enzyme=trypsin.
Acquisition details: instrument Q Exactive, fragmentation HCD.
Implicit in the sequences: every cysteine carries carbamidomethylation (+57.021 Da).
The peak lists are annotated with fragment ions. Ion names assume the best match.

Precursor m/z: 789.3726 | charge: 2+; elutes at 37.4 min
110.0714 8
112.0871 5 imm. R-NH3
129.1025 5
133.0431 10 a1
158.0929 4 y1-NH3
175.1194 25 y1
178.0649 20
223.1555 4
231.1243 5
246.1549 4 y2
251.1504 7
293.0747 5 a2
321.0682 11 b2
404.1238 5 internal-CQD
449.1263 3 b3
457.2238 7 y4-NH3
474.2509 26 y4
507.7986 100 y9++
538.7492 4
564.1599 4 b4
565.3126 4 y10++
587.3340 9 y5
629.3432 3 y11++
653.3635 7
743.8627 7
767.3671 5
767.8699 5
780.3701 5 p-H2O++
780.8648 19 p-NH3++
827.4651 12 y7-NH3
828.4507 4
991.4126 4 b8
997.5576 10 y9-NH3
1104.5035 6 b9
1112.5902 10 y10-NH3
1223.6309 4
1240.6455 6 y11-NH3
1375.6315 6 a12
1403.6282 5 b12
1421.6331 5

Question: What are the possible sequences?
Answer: CCQDGLTRLPMAR
P(correct): 99%
Other contenders: n/a